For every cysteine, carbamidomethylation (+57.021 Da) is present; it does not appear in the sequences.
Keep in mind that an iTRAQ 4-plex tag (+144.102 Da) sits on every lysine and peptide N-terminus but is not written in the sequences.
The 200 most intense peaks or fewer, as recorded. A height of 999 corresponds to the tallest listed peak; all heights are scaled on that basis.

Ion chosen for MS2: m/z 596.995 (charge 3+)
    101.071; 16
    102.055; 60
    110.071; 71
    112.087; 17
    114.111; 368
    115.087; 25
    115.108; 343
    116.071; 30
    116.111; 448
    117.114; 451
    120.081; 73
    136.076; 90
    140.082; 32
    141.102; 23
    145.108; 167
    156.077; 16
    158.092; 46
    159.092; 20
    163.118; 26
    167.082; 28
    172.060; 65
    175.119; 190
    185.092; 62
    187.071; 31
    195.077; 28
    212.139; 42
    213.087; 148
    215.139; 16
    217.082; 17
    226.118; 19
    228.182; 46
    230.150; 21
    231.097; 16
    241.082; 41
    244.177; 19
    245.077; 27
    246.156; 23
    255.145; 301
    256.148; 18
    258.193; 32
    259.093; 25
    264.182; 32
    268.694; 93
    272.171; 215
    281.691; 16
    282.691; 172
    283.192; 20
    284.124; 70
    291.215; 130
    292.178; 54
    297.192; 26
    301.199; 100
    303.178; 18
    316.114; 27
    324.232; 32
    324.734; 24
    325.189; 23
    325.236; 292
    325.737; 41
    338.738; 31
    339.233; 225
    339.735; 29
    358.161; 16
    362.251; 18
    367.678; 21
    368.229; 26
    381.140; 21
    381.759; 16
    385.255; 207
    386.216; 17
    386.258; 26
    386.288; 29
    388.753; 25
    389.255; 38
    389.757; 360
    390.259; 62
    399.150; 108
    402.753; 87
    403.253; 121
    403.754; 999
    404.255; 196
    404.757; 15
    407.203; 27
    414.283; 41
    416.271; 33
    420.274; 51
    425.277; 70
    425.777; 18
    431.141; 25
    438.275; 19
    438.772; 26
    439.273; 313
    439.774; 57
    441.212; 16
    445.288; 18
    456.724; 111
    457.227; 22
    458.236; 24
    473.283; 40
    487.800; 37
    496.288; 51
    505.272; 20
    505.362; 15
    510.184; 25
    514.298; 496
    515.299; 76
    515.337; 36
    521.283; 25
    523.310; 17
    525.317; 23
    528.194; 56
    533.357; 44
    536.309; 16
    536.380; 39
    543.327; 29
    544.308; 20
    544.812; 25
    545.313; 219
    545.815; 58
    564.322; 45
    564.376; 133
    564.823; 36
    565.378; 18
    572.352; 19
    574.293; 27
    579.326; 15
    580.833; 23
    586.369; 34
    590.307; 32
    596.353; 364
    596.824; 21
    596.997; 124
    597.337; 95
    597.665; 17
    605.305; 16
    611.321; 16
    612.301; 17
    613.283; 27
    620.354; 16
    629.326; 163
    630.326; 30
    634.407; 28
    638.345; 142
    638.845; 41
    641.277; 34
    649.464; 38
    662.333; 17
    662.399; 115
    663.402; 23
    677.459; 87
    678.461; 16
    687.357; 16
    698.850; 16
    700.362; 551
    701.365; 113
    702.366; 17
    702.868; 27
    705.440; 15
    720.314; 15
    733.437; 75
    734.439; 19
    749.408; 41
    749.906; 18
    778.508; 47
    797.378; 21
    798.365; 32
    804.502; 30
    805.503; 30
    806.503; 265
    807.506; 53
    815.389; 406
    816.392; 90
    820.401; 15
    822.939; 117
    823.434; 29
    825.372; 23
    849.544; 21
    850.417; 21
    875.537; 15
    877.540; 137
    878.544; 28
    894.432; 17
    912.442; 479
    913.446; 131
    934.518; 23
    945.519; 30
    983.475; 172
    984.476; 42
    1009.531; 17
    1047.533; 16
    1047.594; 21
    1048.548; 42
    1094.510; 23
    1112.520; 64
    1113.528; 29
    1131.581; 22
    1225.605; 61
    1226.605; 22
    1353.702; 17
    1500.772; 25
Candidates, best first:
- FKLEAPDADELPR	firm, 99%
Elemental formula: C75[13C]6H129N19[15N]2O24; Calculated mass: 1787.9661 Da; Share of listed intensity explained: 71%; Bonds covered: 12 of 12; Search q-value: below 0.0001; Taxon: Mus musculus; Observed mass: 1787.963 Da; Residues whose order the peaks leave open: none
Ion assignments:
175.119: y1
272.171: y2
385.255: y3
514.298: y4
629.326: y5
700.362: y6
815.389: y7
912.442: y8
456.724: y8(2+)
983.475: y9
1112.520: y10
1225.605: y11
749.408: y12(2+)
292.178: b1
564.376: b2
282.691: b2(2+)
677.459: b3
339.233: b3(2+)
806.503: b4
403.754: b4(2+)
877.540: b5
439.273: b5(2+)
487.800: b6(2+)
545.313: b7(2+)
580.833: b8(2+)
638.345: b9(2+)
702.868: b10(2+)
158.092: y1-NH3
255.145: y2-NH3
368.229: y3-NH3
496.288: y4-H2O
611.321: y5-H2O
612.301: y5-NH3
797.378: y7-H2O
798.365: y7-NH3
894.432: y8-H2O
1094.510: y10-H2O
536.309: b7-H2O(2+)
1500.772: b11-NH3
264.182: a1
536.380: a2
649.464: a3
778.508: a4
849.544: a5
596.997: precursor(3+)
185.092: PD-CO internal
187.071: DA internal
213.087: PD internal
217.082: DE-CO internal
245.077: DE internal
284.124: APD internal
316.114: ADE internal
358.161: DEL internal
386.288: KL internal
399.150: PDAD internal
431.141: DADE internal
528.194: PDADE internal
586.369: KLEA internal
641.277: PDADEL internal
102.055: imm(E)
112.087: imm(R-NH3)
120.081: imm(F)
145.108: cleaved tag
114.111: tag reporter
115.108: tag reporter
116.111: tag reporter
117.114: tag reporter
256.148: y2-NH3+i
283.192: b2(2+)+i
339.735: b3(2+)+i
386.258: y3+i
404.255: b4(2+)+i
404.757: b4(2+)+2i
439.774: b5(2+)+i
457.227: y8(2+)+i
515.299: y4+i
545.815: b7(2+)+i
565.378: b2+i
597.337: precursor(3+)+i
630.326: y5+i
638.845: b9(2+)+i
678.461: b3+i
701.365: y6+i
702.366: y6+2i
749.906: y12(2+)+i
807.506: b4+i
816.392: y7+i
878.544: b5+i
913.446: y8+i
984.476: y9+i
1113.528: y10+i
1226.605: y11+i

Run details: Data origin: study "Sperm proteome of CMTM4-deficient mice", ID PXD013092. The sample originates from Mus musculus. Conditions of this sample: material: sperm; itraq mix: Cmtm4 knockout and wild type. The protease here was trypsin. The instrument was Q Exactive.